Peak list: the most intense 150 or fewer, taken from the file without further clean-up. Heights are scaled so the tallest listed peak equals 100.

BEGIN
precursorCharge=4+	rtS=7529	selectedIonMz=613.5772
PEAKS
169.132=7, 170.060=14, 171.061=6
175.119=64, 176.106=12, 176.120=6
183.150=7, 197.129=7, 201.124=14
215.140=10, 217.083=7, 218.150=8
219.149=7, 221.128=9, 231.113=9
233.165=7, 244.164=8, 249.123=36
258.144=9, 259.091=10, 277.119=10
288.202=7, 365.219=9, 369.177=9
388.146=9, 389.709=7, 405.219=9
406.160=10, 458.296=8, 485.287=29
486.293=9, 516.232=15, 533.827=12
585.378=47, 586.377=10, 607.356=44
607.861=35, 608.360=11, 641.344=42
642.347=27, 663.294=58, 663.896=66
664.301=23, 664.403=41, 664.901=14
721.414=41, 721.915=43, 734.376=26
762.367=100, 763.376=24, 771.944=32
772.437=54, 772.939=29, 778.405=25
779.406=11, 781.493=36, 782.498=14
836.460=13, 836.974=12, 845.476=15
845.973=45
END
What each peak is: 175.119 [y1] | 288.202 [y2] | 585.378 [y5] | 781.493 [y7] | 533.827 [y9²⁺] | 607.356 [y10²⁺] | 663.896 [y11²⁺] | 721.414 [y12²⁺] | 771.944 [y13²⁺] | 845.476 [y14²⁺] | 258.144 [b2] | 516.232 [b4] | 663.294 [b5] | 762.367 [b6] | 836.460 [y14-H2O²⁺] | 369.177 [b3-H2O] | 734.376 [a6] | 169.132 [PV-CO internal] | 197.129 [PV internal] | 201.124 [SL internal] | 217.083 [TD internal] | 221.128 [FT-CO internal] | 231.113 [FT-H2O internal] | 249.123 [FT internal] | 259.091 [EE internal] | 277.119 [EF internal] | 406.160 [EEF internal] | 176.120 [y1 M+1] | 586.377 [y5 M+1] | 607.861 [y10²⁺ M+1] | 608.360 [y10²⁺ M+2] | 664.301 [b5 M+1] | 664.403 [y11²⁺ M+1] | 664.901 [y11²⁺ M+2] | 721.915 [y12²⁺ M+1] | 763.376 [b6 M+1] | 782.498 [y7 M+1]
Peptide matches:
1. KEEEFVFTDIFERPVPSLLR (prob. 99%)
Modified residues: none
Precursor mass error: -2.0 ppm
Explained intensity: 70%
Backbone bonds with an ion: 13 of 19
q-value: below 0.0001
From protein: Puromycin-sensitive aminopeptidase (GLYMA_08G015900, A0A0R0IPA5)
Protein positions: 566-585
Species: Glycine max
Order taken from the database: K1-E2, E12-R13, P14-V15, P16-L18

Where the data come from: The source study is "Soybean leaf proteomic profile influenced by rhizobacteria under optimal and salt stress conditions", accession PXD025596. Sample species: Glycine max. Conditions of this sample: material: leaf; setting: growth chamber, vermiculite; time: 28 days after planting. The digesting enzyme was trypsin. The measurements were made on Q Exactive HF.